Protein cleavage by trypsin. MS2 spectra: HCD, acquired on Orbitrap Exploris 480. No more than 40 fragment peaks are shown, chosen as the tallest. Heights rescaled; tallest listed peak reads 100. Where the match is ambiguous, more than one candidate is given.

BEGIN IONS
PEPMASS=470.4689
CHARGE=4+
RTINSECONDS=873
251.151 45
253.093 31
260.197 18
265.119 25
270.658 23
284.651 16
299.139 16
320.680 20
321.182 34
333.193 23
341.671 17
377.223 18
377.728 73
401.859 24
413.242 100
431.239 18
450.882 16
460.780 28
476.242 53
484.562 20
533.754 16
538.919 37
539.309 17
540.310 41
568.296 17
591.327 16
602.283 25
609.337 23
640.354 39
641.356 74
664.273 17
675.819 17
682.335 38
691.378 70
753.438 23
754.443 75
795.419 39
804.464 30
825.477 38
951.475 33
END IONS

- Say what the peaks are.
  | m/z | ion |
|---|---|
| 265.119 | b2 |
| 284.651 | y4^2 |
| 341.671 | y5^2 |
| 401.859 | y10^3 |
| 431.239 | y3 |
| 450.882 | y11^3 |
| 476.242 | y8^2 |
| 484.562 | y12^3 |
| 533.754 | y9^2 |
| 538.919 | y13^3 |
| 568.296 | y4 |
| 602.283 | y10^2 |
| 675.819 | y11^2 |
| 682.335 | y5 |
| 951.475 | y8 |

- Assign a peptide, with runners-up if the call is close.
  TYYTFHDPATNHQQR [99%]

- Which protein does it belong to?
  LysM domain protein (MXAN_0563, Q1DEU1), residues 482 to 496.

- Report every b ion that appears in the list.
  b2.

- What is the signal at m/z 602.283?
  Peak at m/z 602.283, assigned y10^2: the last 10 residues (HDPATNHQQR), charge 2+.